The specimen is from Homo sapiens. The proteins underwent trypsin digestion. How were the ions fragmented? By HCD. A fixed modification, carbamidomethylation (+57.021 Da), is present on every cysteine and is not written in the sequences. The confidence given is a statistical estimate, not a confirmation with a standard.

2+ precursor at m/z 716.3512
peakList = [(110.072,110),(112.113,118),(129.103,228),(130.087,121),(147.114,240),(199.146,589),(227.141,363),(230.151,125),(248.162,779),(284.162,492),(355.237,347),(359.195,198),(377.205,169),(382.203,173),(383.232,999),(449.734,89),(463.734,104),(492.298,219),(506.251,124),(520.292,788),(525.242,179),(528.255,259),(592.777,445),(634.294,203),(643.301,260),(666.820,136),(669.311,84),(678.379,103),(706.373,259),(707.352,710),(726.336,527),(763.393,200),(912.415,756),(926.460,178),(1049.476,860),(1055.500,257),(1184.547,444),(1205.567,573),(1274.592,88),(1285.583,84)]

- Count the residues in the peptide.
  A total of 12 residues.

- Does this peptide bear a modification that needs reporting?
  Yes, record acetylation on the N-terminus.

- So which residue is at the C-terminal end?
  Lysine, symbol K.

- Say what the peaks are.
  - y(1) +K, 147.114
- y(2) +T, 248.162
- y(3) +E, 377.205
- y(4) +E, 506.251
- y(5) +Y, 669.311
- y(6) +G, 726.336
- y(7) +W, 912.415
- y(8) +H, 1049.476
- y(8)²⁺, 525.242
- y(10) +GV, 1205.567
- b(2) +[+42.0106]-IA, 227.141
- b(3) +G, 284.162
- b(4) +V, 383.232
- b(5) +H, 520.292
- b(6) +W, 706.373
- b(7) +G, 763.393
- b(7)²⁺, 382.203
- b(8) +Y, 926.460
- b(8)²⁺, 463.734
- b(9) +E, 1055.500
- b(9)²⁺, 528.255
- b(10) +E, 1184.547
- b(10)²⁺, 592.777
- b(11) +T, 1285.583
- b(11)²⁺, 643.301
- y(1)-H2O, 129.103
- y(1)-NH3, 130.087
- y(2)-H2O, 230.151
- y(3)-H2O, 359.195
- b(11)-H2O²⁺, 634.294
- a(2), 199.146
- a(4), 355.237
- a(5), 492.298
- a(6), 678.379
- parent-H2O²⁺, 707.352
- immonium H, 110.072

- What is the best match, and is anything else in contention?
  [+42.0106]-IAGVHWGYEETK, 0.99

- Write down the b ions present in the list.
  b2, b3, b4, b5, b6, b7, b8, b9, b10 and b11.

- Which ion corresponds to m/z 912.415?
  m/z: 912.415 | Ion: y(7) | Description: the last 7 residues (WGYEETK), charge 1+

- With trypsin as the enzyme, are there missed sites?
  No, none.